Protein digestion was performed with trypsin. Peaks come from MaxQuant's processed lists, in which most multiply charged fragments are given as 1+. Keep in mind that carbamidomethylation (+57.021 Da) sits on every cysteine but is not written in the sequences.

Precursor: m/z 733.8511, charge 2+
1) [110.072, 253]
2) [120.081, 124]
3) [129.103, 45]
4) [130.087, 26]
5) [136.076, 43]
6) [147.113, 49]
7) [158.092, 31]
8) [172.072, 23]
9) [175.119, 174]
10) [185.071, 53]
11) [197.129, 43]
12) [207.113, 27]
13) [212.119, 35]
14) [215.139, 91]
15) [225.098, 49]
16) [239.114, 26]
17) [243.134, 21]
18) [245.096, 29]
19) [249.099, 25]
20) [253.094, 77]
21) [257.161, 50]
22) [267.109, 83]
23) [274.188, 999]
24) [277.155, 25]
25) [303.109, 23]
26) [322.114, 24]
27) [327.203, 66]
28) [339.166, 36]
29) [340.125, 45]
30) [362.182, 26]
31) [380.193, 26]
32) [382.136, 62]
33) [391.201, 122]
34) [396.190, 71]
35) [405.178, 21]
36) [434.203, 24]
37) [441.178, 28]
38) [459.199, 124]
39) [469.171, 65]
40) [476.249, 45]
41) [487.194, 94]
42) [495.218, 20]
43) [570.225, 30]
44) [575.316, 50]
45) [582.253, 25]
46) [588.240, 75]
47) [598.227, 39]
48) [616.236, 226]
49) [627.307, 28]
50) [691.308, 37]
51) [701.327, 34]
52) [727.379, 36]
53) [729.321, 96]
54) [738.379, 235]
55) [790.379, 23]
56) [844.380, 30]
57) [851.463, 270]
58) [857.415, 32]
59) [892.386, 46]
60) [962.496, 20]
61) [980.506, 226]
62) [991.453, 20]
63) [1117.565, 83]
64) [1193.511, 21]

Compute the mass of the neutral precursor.
Mass (neutral) 1465.688 Da, computed as (m/z − 1.00728) × 2.

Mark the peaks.
110.072 imm(H) | 120.081 imm(F) | 136.076 imm(Y) | 158.092 y1-NH3 | 175.119 y1 | 207.113 a2 | 215.139 int EI-CO | 225.098 int DH-CO | 239.114 int HE-CO | 243.134 int EI | 249.099 int HE-H2O | 253.094 int DH | 257.161 y2-NH3 | 267.109 int HE | 274.188 y2 | 277.155 int IY | 322.114 int SDH-H2O | 340.125 int SDH | 362.182 int HEI-H2O | 380.193 int HEI | 382.136 int DHE | 459.199 a4 | 469.171 int SDHE | 476.249 y4 | 487.194 b4 | 495.218 int DHEI | 575.316 y5 | 588.240 a5 | 598.227 b5-H2O | 616.236 b5 | 701.327 a6 | 729.321 b6 | 738.379 y6 | 851.463 y7 | 892.386 b7 | 962.496 y8-H2O | 980.506 y8 | 991.453 b8 | 1117.565 y9 | 1193.511 b10

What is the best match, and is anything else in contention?
FSDHEIYVSDVR - 99%